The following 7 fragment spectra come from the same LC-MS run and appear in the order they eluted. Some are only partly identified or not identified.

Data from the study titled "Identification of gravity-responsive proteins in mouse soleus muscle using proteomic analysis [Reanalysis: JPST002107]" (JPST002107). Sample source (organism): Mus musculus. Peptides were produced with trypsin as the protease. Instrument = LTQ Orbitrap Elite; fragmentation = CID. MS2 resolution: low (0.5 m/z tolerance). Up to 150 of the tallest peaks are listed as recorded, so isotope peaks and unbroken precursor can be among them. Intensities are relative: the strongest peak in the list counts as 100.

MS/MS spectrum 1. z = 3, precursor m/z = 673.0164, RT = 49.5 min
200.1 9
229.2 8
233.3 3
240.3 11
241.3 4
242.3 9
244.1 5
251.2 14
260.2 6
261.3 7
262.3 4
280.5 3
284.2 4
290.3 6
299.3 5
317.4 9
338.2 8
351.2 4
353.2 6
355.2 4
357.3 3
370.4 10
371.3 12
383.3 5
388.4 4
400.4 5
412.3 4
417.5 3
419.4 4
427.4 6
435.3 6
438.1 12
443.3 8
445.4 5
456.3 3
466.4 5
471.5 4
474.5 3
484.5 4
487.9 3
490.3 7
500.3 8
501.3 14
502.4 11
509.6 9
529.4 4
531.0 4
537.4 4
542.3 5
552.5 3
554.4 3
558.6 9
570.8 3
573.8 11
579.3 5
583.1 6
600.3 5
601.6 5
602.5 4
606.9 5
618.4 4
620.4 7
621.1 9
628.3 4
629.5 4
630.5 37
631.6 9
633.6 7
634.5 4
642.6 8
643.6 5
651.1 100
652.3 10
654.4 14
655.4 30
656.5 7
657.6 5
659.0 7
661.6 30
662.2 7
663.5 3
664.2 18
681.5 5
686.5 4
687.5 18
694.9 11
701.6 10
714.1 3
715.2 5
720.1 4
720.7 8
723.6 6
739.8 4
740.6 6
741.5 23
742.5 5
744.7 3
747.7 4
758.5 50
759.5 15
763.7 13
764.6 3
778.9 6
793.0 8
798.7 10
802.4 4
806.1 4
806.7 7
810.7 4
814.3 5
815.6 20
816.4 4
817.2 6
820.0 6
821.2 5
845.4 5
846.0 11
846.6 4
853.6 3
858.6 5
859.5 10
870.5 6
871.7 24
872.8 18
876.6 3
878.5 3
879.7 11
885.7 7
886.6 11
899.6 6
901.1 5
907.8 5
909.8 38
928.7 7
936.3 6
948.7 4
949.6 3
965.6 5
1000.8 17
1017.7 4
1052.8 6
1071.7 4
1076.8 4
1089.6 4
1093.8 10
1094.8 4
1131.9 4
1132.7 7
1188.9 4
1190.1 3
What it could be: unknown

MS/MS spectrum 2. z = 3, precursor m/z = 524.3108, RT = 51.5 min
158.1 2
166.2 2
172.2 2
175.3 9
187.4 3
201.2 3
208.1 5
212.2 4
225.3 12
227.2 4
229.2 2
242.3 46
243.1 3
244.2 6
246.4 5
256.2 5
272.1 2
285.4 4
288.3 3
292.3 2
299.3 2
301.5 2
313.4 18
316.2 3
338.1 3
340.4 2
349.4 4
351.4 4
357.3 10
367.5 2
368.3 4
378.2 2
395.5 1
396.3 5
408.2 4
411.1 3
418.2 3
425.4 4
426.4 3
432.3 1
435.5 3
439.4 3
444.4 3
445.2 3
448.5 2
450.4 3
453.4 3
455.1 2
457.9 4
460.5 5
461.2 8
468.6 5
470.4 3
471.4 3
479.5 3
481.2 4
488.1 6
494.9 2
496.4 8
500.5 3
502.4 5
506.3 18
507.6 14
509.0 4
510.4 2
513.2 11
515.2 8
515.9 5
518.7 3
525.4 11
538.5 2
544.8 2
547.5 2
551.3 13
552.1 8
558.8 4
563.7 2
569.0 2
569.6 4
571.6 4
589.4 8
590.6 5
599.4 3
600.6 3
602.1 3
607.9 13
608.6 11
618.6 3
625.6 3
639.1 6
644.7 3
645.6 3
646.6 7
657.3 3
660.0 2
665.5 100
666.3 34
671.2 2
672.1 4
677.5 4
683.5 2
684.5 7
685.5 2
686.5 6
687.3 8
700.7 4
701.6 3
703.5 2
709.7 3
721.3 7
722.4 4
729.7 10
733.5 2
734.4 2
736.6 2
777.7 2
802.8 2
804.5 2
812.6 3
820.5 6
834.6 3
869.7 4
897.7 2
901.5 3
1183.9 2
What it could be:
- LQDLVDK(cam)LQSKVK (confidence 70%)
Explained peaks:
| m/z | ion |
|---|---|
| 665.5 | y11²⁺ |
| 242.3 | b2 |
| 607.9 | y10²⁺ |
| 551.3 | y9²⁺ or b5-H2O |
| 225.3 | b2-NH3 |
| 357.3 | b3 |
| 729.7 | y12²⁺ |
| 461.2 | y4 |
| 589.4 | y5 |
| 246.4 | y2 |
| 569.6 | b5 |
| 470.4 | b4 |

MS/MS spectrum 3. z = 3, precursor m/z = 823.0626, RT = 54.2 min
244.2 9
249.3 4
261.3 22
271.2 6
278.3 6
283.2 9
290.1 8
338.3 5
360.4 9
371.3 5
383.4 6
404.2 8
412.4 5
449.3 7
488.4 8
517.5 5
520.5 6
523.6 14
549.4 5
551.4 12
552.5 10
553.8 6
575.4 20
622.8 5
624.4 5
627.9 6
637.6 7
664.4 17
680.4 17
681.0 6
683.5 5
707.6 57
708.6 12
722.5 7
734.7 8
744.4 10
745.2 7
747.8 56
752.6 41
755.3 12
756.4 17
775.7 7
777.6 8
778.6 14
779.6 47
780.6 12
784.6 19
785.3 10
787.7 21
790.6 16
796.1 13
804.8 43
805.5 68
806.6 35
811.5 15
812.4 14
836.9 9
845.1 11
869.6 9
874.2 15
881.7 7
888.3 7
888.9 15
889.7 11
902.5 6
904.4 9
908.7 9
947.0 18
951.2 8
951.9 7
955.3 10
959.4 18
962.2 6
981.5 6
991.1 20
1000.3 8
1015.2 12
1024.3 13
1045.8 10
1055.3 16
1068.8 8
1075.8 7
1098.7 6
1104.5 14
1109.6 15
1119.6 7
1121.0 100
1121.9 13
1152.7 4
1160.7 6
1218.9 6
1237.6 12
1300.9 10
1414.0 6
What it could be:
- VQH(cam)ELDEAEERADIAESQVNK (confidence 40%)
- (cam)-VQHELDEAEERADIAESQVNK (confidence 25%)
- VQHE(cam)LDEAEERADIAESQVNK (confidence 10%)
The doubt is over which residue is modified.
Explained peaks, assuming the first:
| m/z | ion |
|---|---|
| 1121.0 | y19²⁺ |
| 747.8 | y19³⁺ |
| 779.6 | b6 |
| 261.3 | y2 |
| 575.4 | y5 |
| 959.4 | y17²⁺ |
| 947.0 | b16²⁺ |
| 664.4 | b5 |
| 680.4 | y12²⁺ |
| 790.6 | b13²⁺ |
| 1104.5 | b19²⁺ |
| 1237.6 | b10 |
| 551.4 | b4 |
| 845.1 | y15²⁺ |
| 1045.8 | b18-H2O²⁺ |
| 360.4 | y3 |
| 244.2 | y2-NH3 |
| 488.4 | y4 |
| 745.2 | y13²⁺ |
| 902.5 | y16²⁺ |

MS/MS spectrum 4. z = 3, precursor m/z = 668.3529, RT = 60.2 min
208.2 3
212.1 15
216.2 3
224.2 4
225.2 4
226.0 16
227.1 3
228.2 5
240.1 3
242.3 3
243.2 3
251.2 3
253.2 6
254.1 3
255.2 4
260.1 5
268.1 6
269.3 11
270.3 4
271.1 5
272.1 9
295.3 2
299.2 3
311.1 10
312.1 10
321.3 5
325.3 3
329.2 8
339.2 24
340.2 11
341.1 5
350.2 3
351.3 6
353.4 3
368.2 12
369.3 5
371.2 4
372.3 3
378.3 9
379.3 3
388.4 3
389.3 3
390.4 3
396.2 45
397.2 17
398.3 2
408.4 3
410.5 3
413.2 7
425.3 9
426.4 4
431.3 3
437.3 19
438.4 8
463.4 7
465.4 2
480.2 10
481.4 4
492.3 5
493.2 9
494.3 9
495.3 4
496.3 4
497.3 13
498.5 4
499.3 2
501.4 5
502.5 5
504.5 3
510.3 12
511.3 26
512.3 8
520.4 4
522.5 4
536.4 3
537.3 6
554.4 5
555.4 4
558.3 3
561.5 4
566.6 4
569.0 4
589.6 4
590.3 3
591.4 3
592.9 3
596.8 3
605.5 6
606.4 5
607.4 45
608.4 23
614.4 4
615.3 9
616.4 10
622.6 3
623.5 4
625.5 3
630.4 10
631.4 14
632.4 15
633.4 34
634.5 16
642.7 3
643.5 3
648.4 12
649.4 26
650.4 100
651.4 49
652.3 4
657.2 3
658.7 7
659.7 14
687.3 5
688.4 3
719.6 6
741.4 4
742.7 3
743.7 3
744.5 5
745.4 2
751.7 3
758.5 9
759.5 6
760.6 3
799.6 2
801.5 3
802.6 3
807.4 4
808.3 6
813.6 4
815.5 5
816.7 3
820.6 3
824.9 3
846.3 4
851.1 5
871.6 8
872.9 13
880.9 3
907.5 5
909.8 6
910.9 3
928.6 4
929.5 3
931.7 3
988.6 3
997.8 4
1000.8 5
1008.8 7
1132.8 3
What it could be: unknown

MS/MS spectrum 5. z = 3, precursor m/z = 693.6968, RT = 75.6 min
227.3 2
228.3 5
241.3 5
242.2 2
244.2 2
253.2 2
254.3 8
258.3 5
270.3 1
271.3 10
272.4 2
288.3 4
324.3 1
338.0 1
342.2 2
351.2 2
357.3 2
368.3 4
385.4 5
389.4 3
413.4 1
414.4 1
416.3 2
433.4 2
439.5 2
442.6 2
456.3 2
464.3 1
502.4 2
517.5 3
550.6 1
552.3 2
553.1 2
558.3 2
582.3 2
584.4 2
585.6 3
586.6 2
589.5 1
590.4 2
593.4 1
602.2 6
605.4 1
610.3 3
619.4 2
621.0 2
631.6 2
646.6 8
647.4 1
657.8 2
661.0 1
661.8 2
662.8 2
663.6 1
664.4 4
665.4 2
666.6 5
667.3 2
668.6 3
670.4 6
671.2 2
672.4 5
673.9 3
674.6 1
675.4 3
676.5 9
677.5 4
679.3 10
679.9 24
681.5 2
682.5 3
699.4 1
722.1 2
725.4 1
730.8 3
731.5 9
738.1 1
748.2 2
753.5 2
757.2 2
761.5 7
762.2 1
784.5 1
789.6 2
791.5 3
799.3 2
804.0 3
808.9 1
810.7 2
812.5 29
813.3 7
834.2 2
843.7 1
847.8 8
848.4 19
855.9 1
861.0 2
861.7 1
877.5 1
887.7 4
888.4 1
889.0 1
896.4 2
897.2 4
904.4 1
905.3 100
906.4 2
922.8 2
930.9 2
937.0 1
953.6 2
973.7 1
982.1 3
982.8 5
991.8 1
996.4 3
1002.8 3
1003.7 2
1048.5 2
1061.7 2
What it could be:
- (carb)-VKNAYEESLDQLETLKR (confidence 45%)
- VK(carb)NAYEESLDQLETLKR (confidence 40%)
The doubt is over which residue is modified.
Species: Mus musculus
Explained peaks, assuming the first:
| m/z | ion |
|---|---|
| 905.3 | y15²⁺ |
| 812.5 | y13²⁺ |
| 848.4 | y14²⁺ |
| 271.3 | b2 |
| 646.6 | y5 |
| 254.3 | b2-NH3 |
| 666.6 | y11²⁺ |
| 385.4 | b3 |
| 368.3 | b3-NH3 |
| 887.7 | y7 |
| 1002.8 | y8 |
| 517.5 | y4 |
| 456.3 | b4 |
| 619.4 | b5 |
| 1003.7 | y8 isotope |

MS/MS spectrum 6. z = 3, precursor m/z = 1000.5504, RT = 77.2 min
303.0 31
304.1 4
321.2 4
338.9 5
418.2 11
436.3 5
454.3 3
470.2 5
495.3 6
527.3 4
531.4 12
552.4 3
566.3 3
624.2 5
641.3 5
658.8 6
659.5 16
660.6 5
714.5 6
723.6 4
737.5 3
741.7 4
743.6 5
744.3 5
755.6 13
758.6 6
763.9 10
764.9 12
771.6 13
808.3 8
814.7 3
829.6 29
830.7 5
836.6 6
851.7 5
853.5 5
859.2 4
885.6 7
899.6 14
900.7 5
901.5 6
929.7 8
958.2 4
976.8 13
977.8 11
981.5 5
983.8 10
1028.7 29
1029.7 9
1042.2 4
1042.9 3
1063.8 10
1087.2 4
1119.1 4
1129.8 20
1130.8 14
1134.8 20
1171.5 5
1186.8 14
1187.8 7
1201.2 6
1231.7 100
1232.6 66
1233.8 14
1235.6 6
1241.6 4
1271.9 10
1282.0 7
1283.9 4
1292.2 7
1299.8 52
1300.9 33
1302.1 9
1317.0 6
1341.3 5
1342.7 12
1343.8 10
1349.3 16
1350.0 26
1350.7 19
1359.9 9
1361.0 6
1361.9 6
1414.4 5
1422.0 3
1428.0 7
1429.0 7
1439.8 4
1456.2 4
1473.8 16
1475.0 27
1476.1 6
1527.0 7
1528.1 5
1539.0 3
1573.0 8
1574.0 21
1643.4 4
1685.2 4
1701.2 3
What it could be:
- RLTVTSLQETGLKVNQPASFAVQLN(deam)GAR (confidence 98%)
Molecular formula: C130H219N39O42 | Backbone bonds with an ion: 19 of 27 | Species: Mus musculus | Residues whose order the peaks leave open: R1-L7, G26-R28
Explained peaks:
| m/z | ion |
|---|---|
| 1231.7 | y12 |
| 1232.6 | y12 isotope |
| 1299.8 | b12 |
| 1300.9 | b12 isotope |
| 303.0 | y3 |
| 1028.7 | b9 |
| 829.6 | y8 |
| 1134.8 | y11 |
| 1129.8 | b10 |
| 1349.3 | b25²⁺ |
| 1473.8 | y14 |
| 659.5 | y6 |
| 1186.8 | b11 |
| 899.6 | b8 |
| 1130.8 | b10 isotope |
| 976.8 | y9 |
| 771.6 | b7 |
| 1342.7 | y13-NH3 |
| 531.4 | y5 |
| 418.2 | y4 |
| 763.9 | b14²⁺ |
| 1343.8 | y13-NH3 isotope |
| 1063.8 | y10 |
| 1029.7 | b9 isotope |
| 1359.9 | y13 |
| 1573.0 | y15 |
| 1527.0 | b14 |
| 1187.8 | b11 isotope |
| 1428.0 | b13 |
| 1429.0 | b13 isotope |
| 1361.0 | y13 isotope |
| 758.6 | y7 |
| 830.7 | y8 isotope |
| 660.6 | y6 isotope |
| 900.7 | b8 isotope |
| 1528.1 | b14 isotope |
| 737.5 | y14²⁺ |
| 1701.2 | y16 |

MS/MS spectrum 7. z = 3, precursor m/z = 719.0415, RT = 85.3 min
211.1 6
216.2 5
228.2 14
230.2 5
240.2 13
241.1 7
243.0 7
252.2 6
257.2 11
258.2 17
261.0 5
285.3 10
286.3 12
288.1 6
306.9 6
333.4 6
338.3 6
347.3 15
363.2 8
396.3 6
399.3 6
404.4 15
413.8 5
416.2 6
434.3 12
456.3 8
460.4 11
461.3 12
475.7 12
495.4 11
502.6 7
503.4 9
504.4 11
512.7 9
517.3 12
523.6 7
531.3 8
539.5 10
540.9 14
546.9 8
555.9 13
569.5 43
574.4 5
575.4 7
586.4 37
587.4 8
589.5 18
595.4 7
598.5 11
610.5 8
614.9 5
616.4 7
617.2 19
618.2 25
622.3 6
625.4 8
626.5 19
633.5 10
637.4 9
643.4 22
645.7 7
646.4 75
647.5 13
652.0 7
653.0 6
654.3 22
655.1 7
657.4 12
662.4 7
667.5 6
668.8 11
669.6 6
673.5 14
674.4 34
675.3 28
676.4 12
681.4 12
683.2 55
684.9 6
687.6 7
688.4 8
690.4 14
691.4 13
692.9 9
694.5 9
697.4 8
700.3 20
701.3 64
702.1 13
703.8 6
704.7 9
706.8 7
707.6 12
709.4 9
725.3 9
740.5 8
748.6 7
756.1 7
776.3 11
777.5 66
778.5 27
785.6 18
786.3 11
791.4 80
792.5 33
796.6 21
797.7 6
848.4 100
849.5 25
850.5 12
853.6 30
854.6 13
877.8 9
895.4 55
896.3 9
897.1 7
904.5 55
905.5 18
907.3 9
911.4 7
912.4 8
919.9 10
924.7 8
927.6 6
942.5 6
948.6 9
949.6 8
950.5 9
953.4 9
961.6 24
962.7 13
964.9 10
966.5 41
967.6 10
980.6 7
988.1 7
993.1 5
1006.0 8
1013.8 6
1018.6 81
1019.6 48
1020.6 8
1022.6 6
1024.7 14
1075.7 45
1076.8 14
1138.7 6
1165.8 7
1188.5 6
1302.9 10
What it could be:
- LNKDDPIGNINLAME(cam)IAEK (confidence 45%)
- LNKDDPIGNINLAM(cam)EIAEK (confidence 15%)
- LNKDDPIGNINLAMEIAE(cam)K (confidence 5%)
The doubt is over which residue is modified.
Explained peaks, assuming the first:
| m/z | ion |
|---|---|
| 848.4 | y7 |
| 646.4 | y5 |
| 777.5 | y6 |
| 1075.7 | y9 |
| 586.4 | b5 |
| 853.6 | b8 |
| 849.5 | y7 isotope |
| 961.6 | y8 |
| 796.6 | b7 |
| 785.6 | y14²⁺ |
| 258.2 | y2-H2O |
| 347.3 | y3 |
| 1076.8 | y9 isotope |
| 228.2 | b2 |
| 540.9 | b10²⁺ |
| 647.5 | y5 isotope |
| 854.6 | b8 isotope |
| 962.7 | y8 isotope |
| 460.4 | y4 |
| 964.9 | y17²⁺ |
| 1302.9 | y11 |
| 587.4 | b5 isotope |
| 652.0 | y11²⁺ |
| 338.3 | b3-H2O |
| 797.7 | b7 isotope |